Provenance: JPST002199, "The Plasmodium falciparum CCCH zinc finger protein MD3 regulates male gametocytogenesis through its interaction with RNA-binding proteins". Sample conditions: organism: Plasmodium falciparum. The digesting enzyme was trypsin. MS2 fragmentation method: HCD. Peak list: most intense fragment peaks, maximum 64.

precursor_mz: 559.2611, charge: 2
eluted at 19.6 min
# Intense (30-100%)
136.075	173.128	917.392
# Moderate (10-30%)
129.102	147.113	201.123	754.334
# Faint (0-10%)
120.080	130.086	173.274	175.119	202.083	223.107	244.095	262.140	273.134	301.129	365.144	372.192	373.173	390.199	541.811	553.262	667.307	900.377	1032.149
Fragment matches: a2 (173.13), imm Y (136.08), y7 (917.39), y1-18 (129.10), y6 (754.33), b2 (201.12), y1 (147.11), y5 (667.31), y1-17 (130.09), int. YSN (365.14), y3 (390.20), y3-17 (373.17), y2 (262.14), y4 (553.26), int. SN (202.08), y7-17 (900.38), y3-18 (372.19), int. QD (244.10)
ID: SLYSNYQDK
Confidence: 99%
Formula: C49H72N12O18
Monoisotopic mass: 1116.5088 Da
Cleavages seen: 7 of 8
Neutral mass: 1116.508 Da
Residues the ladder does not order: S1-L2